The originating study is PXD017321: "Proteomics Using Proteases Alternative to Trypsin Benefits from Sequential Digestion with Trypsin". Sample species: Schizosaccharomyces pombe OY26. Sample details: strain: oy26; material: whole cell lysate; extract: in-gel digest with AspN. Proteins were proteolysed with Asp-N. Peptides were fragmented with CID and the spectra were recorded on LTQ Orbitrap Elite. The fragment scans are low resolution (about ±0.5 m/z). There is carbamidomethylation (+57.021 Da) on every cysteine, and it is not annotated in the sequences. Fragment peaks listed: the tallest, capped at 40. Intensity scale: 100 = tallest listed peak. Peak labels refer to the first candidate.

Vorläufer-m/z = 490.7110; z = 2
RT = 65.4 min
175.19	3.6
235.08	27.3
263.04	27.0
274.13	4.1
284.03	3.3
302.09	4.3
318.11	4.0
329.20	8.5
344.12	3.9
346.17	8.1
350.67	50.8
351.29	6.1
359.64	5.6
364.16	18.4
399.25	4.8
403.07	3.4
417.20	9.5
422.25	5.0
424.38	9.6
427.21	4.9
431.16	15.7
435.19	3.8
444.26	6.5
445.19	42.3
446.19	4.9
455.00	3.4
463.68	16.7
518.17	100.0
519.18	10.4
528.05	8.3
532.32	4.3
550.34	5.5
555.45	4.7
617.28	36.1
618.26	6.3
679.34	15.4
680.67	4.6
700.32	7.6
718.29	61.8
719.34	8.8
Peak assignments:
y3	344.12
y4	431.16
y5	518.17
y6	617.28
y7	718.29
y7^2	359.64
b2	263.04
b3	364.16
b5	550.34
y7-H2O	700.32
y7-H2O^2	350.67
y8-H2O^2	424.38
b3-H2O	346.17
b4-H2O	445.19
b5-H2O	532.32
a2	235.08
a4	435.19
b4-H2O+i	446.19
y5+i	519.18
y6+i	618.26
y7+i	719.34
Best candidate: DFTVSSMHG
Estimated probability: 99%
Competing matches: none in contention
Modifications: none; Error: +0.5 ppm